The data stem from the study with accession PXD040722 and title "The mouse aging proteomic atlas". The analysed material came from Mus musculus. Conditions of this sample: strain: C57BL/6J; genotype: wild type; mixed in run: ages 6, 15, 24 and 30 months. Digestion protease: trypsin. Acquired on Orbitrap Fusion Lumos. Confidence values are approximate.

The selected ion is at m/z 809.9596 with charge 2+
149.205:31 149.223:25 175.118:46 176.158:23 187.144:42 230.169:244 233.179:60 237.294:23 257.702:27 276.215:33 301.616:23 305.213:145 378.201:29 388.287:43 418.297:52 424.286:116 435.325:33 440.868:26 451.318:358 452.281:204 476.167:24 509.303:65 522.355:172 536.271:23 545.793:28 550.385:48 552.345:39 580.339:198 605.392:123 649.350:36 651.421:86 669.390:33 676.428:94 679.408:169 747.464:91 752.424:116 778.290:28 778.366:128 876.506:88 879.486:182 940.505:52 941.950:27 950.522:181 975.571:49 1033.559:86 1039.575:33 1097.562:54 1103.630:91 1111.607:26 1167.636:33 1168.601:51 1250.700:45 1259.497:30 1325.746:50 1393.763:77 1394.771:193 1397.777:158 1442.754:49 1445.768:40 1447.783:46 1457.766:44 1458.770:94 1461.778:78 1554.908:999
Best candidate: [TMTpro]-FGAVEAAM[Oxidation]AK[TMTpro]
Probability: 0.99
Other possibilities: none close
Molecular formula: C60[13C]14H121N13[15N]4O20S
Theoretical neutral mass: 1617.9046 Da
Precursor mass error: +0.1 ppm
From protein: Prostaglandin E synthase 2 (Ptges2, Q8BWM0)
Organism: Mus musculus
Neutral mass: 1617.905 Da
Order taken from the database: E5-A6
Marked peaks:
149.205 31 unassigned
149.223 25 unassigned
175.118 46 unassigned
176.158 23 unassigned
187.144 42 unassigned
230.169 244 unassigned
233.179 60 unassigned
237.294 23 unassigned
257.702 27 unassigned
276.215 33 unassigned
301.616 23 unassigned
305.213 145 cleaved tag
378.201 29 unassigned
388.287 43 unassigned
418.297 52 unassigned
424.286 116 a1
435.325 33 unassigned
440.868 26 unassigned
451.318 358 y1
452.281 204 b1
476.167 24 unassigned
509.303 65 b2
522.355 172 y2
536.271 23 unassigned
545.793 28 unassigned
550.385 48 unassigned
552.345 39 a3
580.339 198 b3
605.392 123 y3-CH4SO
649.350 36 unassigned
651.421 86 unassigned
669.390 33 y3
676.428 94 y4-CH4SO
679.408 169 b4
747.464 91 y5-CH4SO
752.424 116 unassigned
778.290 28 unassigned
778.366 128 unassigned
876.506 88 y6-CH4SO
879.486 182 b6
940.505 52 y6
941.950 27 unassigned
950.522 181 b7
975.571 49 y7-CH4SO
1033.559 86 b8-CH4SO
1039.575 33 y7
1097.562 54 b8
1103.630 91 y9-CH4SO
1111.607 26 unassigned
1167.636 33 y9
1168.601 51 b9
1250.700 45 unassigned
1259.497 30 unassigned
1325.746 50 unassigned
1393.763 77 unassigned
1394.771 193 unassigned
1397.777 158 unassigned
1442.754 49 unassigned
1445.768 40 unassigned
1447.783 46 unassigned
1457.766 44 unassigned
1458.770 94 unassigned
1461.778 78 unassigned
1554.908 999 unassigned